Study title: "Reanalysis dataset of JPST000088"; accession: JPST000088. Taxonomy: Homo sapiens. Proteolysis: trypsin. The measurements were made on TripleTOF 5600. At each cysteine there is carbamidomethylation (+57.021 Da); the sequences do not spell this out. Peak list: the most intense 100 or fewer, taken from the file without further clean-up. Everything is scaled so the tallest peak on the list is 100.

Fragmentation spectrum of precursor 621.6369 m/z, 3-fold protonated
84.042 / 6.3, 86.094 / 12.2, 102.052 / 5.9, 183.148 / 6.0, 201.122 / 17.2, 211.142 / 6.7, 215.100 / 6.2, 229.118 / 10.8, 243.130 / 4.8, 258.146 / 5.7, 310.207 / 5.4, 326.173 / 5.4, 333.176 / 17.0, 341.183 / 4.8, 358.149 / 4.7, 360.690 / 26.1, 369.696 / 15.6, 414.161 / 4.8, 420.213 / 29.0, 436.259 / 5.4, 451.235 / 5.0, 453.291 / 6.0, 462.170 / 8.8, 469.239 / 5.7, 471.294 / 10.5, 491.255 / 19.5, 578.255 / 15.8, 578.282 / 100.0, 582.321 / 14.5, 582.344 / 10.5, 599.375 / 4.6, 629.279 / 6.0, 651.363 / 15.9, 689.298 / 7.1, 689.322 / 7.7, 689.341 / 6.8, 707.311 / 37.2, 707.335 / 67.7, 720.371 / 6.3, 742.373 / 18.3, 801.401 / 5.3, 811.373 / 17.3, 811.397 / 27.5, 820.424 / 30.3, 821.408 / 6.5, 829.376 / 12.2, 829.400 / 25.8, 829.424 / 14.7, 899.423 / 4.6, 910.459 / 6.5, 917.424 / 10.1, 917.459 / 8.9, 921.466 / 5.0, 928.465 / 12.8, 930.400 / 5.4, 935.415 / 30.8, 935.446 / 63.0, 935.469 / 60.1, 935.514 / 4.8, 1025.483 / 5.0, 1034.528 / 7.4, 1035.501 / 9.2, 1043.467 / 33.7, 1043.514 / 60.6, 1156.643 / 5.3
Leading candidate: LPVGSQCSVDLESASGEK (0.99)
Mods: only the fixed ones; Calculated monoisotopic mass: 1861.8728 Da; Mass error: +8.6 ppm; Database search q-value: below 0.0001; Protein match: Tenascin (TNC, P24821); Residues: 58-75; Taxon: Homo sapiens
Peak identities:
| m/z | ion |
|---|---|
| 333.176 | y3 |
| 420.213 | y4 |
| 491.255 | y5 |
| 578.282 | y6 |
| 707.311 | y7 |
| 935.446 | y9 |
| 211.142 | b2 |
| 310.207 | b3 |
| 582.321 | b6 |
| 829.376 | b8 |
| 928.465 | b9 |
| 1043.467 | b10 |
| 258.146 | y2-H2O |
| 689.322 | y7-H2O |
| 917.424 | y9-H2O |
| 436.259 | b5-H2O |
| 811.373 | b8-H2O |
| 910.459 | b9-H2O |
| 1025.483 | b10-H2O |
| 183.148 | a2 |
| 201.122 | int DL-CO |
| 215.100 | int VD |
| 229.118 | int DL |
| 341.183 | int PVGS |
| 469.239 | int PVGSQ |
| 86.094 | L/I immonium |